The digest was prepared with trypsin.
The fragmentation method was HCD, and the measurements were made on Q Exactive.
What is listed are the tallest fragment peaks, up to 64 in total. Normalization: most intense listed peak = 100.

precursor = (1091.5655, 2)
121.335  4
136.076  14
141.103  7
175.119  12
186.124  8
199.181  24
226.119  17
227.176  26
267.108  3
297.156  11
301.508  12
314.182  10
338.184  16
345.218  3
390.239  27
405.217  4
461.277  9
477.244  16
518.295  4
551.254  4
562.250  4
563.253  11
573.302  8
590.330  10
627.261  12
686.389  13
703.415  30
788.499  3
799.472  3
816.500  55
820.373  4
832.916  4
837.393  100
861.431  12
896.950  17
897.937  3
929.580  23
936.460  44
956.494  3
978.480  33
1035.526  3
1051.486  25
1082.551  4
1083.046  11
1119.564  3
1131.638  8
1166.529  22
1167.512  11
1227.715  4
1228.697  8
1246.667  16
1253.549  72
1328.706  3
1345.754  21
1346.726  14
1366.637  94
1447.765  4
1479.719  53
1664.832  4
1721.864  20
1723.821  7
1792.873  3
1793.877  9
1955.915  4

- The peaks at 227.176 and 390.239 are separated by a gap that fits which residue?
  The spacing of 163.063 matches tyrosine (Y), whose residue mass is 163.063.

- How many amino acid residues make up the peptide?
  The peptide is 18 residues long.

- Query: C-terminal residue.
  Residue: arginine (R).

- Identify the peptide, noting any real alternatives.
  1) LIYAGK[+57.0215]ILSDDVPIC[+57.0215]EYR | 0.90

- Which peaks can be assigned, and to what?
  immonium Y at 136.076, y1 at 175.119, a2 at 199.181, b2 at 227.176, internal-AGK[+57.0215] at 314.182, y2 at 338.184, b3 at 390.239, internal-IYAG at 405.217, b4 at 461.277, internal-YAGK[+57.0215] at 477.244, b5 at 518.295, y4 at 627.261, b6-NH3 at 686.389, b6 at 703.415, a7 at 788.499, b7-NH3 at 799.472, b7 at 816.500, y6-NH3 at 820.373, y13 2+ at 832.916, y6 at 837.393, y14 2+ at 861.431, y15 2+ at 896.950, b8 at 929.580, y7 at 936.460, y16 2+ at 978.480, y8 at 1051.486, precursor-H2O 2+ at 1082.551, precursor-NH3 2+ at 1083.046, b10 at 1131.638, y9 at 1166.529, b11 at 1246.667, y10 at 1253.549, b12-NH3 at 1328.706, b12 at 1345.754, y11 at 1366.637, y12 at 1479.719, y13 at 1664.832, y14 at 1721.864, y15 at 1792.873